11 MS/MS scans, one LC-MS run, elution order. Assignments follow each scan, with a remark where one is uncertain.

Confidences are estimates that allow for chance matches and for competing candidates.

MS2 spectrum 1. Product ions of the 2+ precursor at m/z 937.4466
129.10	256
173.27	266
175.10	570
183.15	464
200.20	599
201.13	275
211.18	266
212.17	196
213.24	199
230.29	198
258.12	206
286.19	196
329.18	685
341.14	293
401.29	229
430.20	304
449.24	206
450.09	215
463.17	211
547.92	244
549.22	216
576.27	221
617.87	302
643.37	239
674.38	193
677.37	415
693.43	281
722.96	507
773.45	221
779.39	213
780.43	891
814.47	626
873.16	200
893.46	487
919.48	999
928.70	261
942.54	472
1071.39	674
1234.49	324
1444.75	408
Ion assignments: [(175.10, "y1"), (463.17, "y4"), (576.27, "y5"), (677.37, "y6"), (814.47, "y7"), (942.54, "y8"), (1071.39, "y9"), (1234.49, "y10"), (617.87, "y10²⁺"), (674.38, "y11²⁺"), (1444.75, "y12"), (722.96, "y12²⁺"), (773.45, "y13²⁺"), (200.20, "b2"), (329.18, "b3"), (430.20, "b4"), (286.19, "y3-NH3"), (183.15, "b2-NH3"), (928.70, "prec-H2O²⁺")]
Peptide: AQQ[Deamidated]TPLYEQHTLC[Carbamidomethyl]GAR [90%]; else AQ[Deamidated]QTPLYEQHTLC[Carbamidomethyl]GAR [10%]
Positional isomers that this scan does not fully resolve.
Explained intensity: 54%

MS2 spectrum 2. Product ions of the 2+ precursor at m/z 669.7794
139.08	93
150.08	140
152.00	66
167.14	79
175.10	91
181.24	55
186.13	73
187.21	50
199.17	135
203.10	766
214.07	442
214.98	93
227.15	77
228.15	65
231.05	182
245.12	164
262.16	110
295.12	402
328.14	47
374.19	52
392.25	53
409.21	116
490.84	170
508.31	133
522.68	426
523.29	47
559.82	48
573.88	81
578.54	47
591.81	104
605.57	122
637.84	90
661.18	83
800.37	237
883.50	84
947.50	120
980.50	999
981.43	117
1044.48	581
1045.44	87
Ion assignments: [(175.10, "y1"), (262.16, "y2"), (409.21, "y3"), (508.31, "y4"), (800.37, "y6"), (947.50, "y7"), (1044.48, "y8"), (522.68, "y8²⁺"), (295.12, "b2"), (245.12, "y2-NH3"), (374.19, "b3-H2O"), (1045.44, "y8 13C")]
Peptide: MM[Dioxidation]PM[Oxidation]EYVFSR [50%]; else M[Dioxidation]MPM[Oxidation]EYVFSR [40%]
Positional isomers that this scan does not fully resolve.

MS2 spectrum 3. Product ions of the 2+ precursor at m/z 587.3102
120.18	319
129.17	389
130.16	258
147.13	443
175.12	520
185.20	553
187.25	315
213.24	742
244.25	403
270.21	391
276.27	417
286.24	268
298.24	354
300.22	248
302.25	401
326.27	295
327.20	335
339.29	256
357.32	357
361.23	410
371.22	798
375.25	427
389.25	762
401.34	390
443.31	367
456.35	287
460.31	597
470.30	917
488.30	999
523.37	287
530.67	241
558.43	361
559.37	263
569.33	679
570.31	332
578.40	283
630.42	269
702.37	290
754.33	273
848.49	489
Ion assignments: [(147.13, "y1"), (375.25, "y3"), (848.49, "y7"), (326.27, "b2"), (569.33, "b4"), (129.17, "y1-H2O"), (298.24, "a2"), (578.40, "prec-H2O²⁺"), (570.31, "b4 13C")]
Peptide: [Delta:H(2)C(2)]-LWDKETLDK [60%]

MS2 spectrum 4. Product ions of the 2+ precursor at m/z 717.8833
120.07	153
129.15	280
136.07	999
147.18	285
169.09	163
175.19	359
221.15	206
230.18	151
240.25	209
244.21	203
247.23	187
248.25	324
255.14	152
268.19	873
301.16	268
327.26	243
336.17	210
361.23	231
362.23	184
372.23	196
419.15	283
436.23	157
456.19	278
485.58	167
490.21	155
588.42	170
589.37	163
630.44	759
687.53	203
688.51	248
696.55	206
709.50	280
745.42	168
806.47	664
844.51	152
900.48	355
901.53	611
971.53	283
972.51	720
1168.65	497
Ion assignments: [(147.18, "y1"), (248.25, "y2"), (361.23, "y3"), (588.42, "y5"), (687.53, "y6"), (900.48, "y9"), (971.53, "y10"), (221.15, "b2"), (336.17, "b3"), (129.15, "y1-H2O"), (230.18, "y2-H2O"), (436.23, "a5")]
Peptide: YGN[Deamidated]GAAGGVVNIITK [75%]; else YGNGAAGGVVN[Deamidated]IITK [20%]
Positional isomers that this scan does not fully resolve.

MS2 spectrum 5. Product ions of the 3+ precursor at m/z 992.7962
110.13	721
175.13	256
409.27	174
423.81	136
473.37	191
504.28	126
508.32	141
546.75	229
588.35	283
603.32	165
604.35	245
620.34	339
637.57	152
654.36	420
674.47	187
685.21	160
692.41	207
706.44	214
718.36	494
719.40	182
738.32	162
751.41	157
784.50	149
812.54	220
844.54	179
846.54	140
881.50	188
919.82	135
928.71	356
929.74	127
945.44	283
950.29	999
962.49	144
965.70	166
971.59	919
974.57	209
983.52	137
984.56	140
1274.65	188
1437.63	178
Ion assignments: nothing assigned
Peptide: unassigned

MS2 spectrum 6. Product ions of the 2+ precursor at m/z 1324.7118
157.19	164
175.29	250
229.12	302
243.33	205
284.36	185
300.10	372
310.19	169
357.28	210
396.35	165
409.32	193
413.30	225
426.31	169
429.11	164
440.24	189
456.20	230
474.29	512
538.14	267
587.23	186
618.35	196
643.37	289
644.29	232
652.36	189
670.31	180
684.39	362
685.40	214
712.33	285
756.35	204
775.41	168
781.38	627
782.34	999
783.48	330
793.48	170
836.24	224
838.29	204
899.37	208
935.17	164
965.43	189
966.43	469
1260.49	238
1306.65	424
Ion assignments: [(474.29, "y4"), (781.38, "y7"), (965.43, "y9"), (229.12, "b2"), (300.10, "b3"), (413.30, "b4"), (712.33, "b8"), (456.20, "y4-H2O"), (684.39, "a8")]
Peptide: DIALGGQGAPLVPAFHHALLGHPTEK at M+2 [90%]
Explained intensity: 29%

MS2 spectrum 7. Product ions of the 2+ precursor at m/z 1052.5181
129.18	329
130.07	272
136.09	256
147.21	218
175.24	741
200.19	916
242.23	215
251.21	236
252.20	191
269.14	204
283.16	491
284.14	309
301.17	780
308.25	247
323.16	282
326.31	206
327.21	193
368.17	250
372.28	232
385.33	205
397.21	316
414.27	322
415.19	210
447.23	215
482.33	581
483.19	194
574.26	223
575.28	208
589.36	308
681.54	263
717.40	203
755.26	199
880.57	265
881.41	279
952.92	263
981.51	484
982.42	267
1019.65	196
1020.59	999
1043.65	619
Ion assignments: [(147.21, "y1"), (589.36, "y6"), (717.40, "y7"), (880.57, "y8"), (981.51, "y9"), (200.19, "b2"), (301.17, "b3"), (414.27, "b4"), (129.18, "y1-H2O"), (385.33, "y4-H2O"), (283.16, "b3-H2O"), (397.21, "b4-NH3"), (136.09, "imm Y"), (982.42, "y9 13C")]
Peptide: AQTIAFDDFITYKGEQGAK at M+1 [50%]

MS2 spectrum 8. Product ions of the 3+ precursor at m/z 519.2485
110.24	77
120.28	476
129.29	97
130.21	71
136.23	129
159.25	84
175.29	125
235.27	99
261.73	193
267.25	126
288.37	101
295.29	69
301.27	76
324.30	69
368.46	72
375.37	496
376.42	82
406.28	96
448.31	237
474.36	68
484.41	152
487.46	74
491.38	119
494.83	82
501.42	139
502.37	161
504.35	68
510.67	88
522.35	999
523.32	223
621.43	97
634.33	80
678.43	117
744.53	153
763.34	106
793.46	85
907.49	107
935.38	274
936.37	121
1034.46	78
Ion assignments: [(175.29, "y1"), (288.37, "y2"), (375.37, "y3"), (522.35, "y4"), (261.73, "y4²⁺"), (621.43, "y5"), (678.43, "y6"), (793.46, "y7"), (448.31, "b3"), (634.33, "b4"), (763.34, "b5"), (935.38, "b7"), (1034.46, "b8"), (504.35, "y4-H2O"), (110.24, "imm H"), (120.28, "imm F"), (136.23, "imm Y"), (159.25, "imm W"), (376.42, "y3 13C"), (523.32, "y4 13C"), (936.37, "b7 13C")]
Peptide: FYHWEN[Deamidated]GVFSLR [99%]
Explained intensity: 69%

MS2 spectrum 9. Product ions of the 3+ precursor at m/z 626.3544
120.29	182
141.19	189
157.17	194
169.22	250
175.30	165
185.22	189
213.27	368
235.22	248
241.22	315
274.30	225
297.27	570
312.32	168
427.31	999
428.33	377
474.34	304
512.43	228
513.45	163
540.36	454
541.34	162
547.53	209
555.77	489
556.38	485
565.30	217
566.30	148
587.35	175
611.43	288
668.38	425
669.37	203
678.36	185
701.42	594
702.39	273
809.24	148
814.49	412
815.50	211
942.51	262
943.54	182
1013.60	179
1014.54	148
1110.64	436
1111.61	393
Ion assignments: [(175.30, "y1"), (274.30, "y2"), (474.34, "y4"), (587.35, "y5"), (701.42, "y6"), (814.49, "y7"), (942.51, "y8"), (1013.60, "y9"), (1110.64, "y10"), (555.77, "y10²⁺"), (241.22, "b2"), (312.32, "b3"), (427.31, "b4"), (540.36, "b5"), (611.43, "b6"), (668.38, "b7"), (157.17, "y1-H2O"), (213.27, "a2"), (428.33, "b4 13C"), (541.34, "b5 13C"), (702.39, "y6 13C"), (815.50, "y7 13C"), (943.54, "y8 13C"), (1014.54, "y9 13C")]
Peptide: [Acetyl]-VVADIAGVPAQINIAEVR [90%]
Explained intensity: 66%

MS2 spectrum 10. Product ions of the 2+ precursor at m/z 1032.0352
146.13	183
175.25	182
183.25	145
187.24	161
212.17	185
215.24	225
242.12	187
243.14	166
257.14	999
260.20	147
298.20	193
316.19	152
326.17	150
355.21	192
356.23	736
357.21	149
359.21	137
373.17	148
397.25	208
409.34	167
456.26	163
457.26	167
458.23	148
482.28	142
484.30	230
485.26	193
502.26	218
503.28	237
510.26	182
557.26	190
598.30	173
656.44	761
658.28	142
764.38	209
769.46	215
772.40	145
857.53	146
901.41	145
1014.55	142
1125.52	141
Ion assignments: [(260.20, "y2"), (359.21, "y3"), (656.44, "y6"), (769.46, "y7"), (1125.52, "y11"), (257.14, "b2"), (356.23, "b3"), (503.28, "b4"), (764.38, "b6"), (242.12, "y2-H2O"), (357.21, "b3 13C")]
Peptide: [Carbamidomethyl]-AQVFNFSSGPAMLPAEVLK [75%]

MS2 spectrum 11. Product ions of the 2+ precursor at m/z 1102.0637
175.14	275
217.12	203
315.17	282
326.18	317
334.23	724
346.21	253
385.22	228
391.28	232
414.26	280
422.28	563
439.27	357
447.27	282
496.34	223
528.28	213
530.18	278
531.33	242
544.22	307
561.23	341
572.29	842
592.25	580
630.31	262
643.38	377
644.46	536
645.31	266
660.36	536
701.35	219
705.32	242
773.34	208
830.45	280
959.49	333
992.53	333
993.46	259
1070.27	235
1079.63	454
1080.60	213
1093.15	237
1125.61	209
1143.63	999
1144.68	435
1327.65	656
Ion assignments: [(175.14, "y1"), (531.33, "y4"), (644.46, "y5"), (830.45, "y7"), (959.49, "y8"), (1327.65, "y12"), (334.23, "b3"), (447.27, "b4"), (561.23, "b5"), (660.36, "b6"), (385.22, "y3-NH3"), (544.22, "b5-NH3"), (643.38, "b6-NH3"), (1093.15, "prec-H2O²⁺"), (645.31, "y5 13C")]
Peptide: GLM[Dioxidation]LNVTDPASIESVLENIR [85%]
Explained intensity: 39%

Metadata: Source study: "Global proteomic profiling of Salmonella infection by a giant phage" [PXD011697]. Biological source: Salmonella phage SPN3US. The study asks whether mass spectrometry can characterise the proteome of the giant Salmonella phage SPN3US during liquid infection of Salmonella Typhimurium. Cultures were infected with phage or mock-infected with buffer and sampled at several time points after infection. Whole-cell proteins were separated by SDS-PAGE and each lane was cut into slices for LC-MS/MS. The enzyme used for digestion was trypsin. Tandem mass spectra were obtained on Orbitrap Fusion Lumos. Expect fragment mass errors of up to 0.5 m/z.